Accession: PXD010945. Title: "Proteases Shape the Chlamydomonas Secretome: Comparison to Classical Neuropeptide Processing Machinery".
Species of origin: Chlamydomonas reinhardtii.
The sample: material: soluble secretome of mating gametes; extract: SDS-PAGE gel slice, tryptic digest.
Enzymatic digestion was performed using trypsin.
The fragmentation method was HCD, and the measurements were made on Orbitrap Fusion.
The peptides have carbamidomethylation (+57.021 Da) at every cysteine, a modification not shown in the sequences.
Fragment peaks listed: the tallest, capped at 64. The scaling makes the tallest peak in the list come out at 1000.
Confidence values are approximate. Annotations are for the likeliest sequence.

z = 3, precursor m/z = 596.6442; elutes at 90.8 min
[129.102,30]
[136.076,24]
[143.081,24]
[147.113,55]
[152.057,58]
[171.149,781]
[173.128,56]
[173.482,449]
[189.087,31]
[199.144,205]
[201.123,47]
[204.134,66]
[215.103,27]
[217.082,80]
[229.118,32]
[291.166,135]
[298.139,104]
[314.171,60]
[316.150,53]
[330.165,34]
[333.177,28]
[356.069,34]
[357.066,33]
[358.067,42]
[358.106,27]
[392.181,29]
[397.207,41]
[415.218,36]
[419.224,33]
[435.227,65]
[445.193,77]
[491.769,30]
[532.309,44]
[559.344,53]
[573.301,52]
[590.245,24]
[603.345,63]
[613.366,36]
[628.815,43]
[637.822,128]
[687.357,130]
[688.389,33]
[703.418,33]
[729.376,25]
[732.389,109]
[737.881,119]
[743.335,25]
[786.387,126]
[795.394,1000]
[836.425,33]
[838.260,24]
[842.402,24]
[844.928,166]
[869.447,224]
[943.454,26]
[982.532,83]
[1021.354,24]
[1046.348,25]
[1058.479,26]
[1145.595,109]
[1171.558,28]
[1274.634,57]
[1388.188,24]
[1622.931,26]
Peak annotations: [(129.102, "y1-H2O"), (136.076, "imm. Y"), (147.113, "y1"), (171.149, "a2"), (173.128, "int TV-CO"), (189.087, "int DT-CO"), (199.144, "b2"), (201.123, "int TV"), (204.134, "y2"), (215.103, "int VD"), (217.082, "int DT"), (229.118, "int VE"), (291.166, "y3"), (298.139, "int VDT-H2O"), (314.171, "b3"), (316.150, "int VDT"), (330.165, "int TVE"), (392.181, "int VEY"), (397.207, "b4-H2O"), (415.218, "b4"), (419.224, "y4"), (435.227, "y8 2+"), (445.193, "int DTVE"), (491.769, "y9 2+"), (532.309, "y5"), (573.301, "y10 2+"), (603.345, "y6"), (628.815, "b11 2+"), (637.822, "y11 2+"), (687.357, "y12 2+"), (732.389, "y7"), (737.881, "y13 2+"), (786.387, "y14-H2O 2+"), (795.394, "y14 2+"), (844.928, "y15 2+"), (869.447, "y8"), (982.532, "y9"), (1145.595, "y10"), (1274.634, "y11")]
Sequences that fit: {"VVDTVEYLHEALQSGK": "firm"}
Modifications: none; Error: +0.4 ppm; From protein: Adenylosuccinate synthetase, chloroplastic (PURA, A8IW34); Stretches of unproven order: none